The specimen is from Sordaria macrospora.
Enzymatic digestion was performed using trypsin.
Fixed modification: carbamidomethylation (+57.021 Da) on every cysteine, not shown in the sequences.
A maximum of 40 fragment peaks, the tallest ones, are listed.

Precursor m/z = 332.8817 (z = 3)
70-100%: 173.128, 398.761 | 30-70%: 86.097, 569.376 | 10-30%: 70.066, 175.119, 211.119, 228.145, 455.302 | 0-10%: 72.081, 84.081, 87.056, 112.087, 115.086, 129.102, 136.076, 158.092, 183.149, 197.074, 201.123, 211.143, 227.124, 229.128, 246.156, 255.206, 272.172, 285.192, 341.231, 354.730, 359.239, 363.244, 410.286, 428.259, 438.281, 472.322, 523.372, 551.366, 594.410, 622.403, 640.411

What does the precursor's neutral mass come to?
It comes to 995.623 Da, via (m/z − 1.00728) × 3.

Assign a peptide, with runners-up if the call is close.
SLARPIIAR (very high)

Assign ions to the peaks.
mz,ion
70.07,imm. P
86.10,imm. L/I
112.09,imm. R-NH3
158.09,y1-NH3
173.13,a2
175.12,y1
183.15,PI-CO internal
201.12,b2
211.14,PI internal
228.15,y2-H2O
229.13,y2-NH3
246.16,y2
285.19,y5(2+)
341.23,y3-H2O
354.73,y6-NH3(2+)
359.24,y3
363.24,y6(2+)
398.76,y7(2+)
428.26,b4
438.28,LARP internal
455.30,y8(2+)
472.32,y4
569.38,y5

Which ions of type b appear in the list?
b2 and b4.